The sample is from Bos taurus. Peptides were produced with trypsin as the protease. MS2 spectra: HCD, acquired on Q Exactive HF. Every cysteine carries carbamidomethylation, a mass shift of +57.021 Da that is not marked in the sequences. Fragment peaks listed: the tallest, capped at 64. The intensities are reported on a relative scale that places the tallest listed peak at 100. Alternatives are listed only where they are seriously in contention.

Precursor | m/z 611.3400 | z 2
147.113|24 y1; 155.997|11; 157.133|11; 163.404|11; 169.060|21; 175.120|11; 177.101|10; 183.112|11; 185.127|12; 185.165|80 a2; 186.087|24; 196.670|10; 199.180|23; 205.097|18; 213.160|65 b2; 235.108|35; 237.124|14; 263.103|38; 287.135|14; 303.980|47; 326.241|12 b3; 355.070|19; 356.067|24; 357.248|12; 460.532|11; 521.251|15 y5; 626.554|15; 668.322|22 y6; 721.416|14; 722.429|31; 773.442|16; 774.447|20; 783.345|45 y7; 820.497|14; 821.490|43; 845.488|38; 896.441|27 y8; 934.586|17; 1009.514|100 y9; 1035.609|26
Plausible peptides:
  LVLLDFSEGTK, 0.99
Mods: none | Precursor error: +0.2 ppm | Matched intensity: 39% | Cleavages seen: 6 of 10 | From protein: UEV and lactate/malate dehyrogenase domains (UEVLD, A0A3Q1MK61) | Position in protein: 219-229 | Order not shown by the fragments: L1-V2, S7-T10